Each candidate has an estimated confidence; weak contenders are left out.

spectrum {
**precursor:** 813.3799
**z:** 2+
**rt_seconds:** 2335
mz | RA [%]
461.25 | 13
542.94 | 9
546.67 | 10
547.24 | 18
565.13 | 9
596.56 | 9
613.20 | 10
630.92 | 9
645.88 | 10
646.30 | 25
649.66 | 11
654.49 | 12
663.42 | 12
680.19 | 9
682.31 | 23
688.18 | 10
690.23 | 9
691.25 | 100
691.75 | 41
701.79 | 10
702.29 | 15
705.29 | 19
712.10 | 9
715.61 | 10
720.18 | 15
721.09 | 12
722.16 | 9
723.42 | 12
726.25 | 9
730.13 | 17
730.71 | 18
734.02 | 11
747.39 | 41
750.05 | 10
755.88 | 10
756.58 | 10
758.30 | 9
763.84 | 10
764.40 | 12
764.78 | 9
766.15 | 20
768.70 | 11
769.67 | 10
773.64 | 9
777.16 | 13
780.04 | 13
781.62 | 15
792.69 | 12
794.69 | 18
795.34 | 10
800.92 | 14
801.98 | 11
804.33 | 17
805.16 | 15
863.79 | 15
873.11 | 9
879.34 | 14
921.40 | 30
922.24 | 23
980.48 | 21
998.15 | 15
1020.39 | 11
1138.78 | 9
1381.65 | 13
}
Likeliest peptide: MLPTYVCATPDGTEK
Confidence: medium
Measured neutral mass: 1624.745 Da
Labelled peaks:
646.30  y6
747.39  y7
921.40  y9
461.25  y9++
1020.39  y10
1381.65  y13
691.25  y13++
705.29  b6
879.34  b8
980.48  b9
804.33  precursor-H2O++

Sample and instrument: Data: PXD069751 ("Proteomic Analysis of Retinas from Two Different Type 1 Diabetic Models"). This sample is of Mus musculus origin. Conditions of this sample: material: retina. Digested with trypsin. Instrument: Orbitrap Eclipse (fragmentation by CID). Low-resolution MS/MS; allow 0.5 m/z on fragment masses.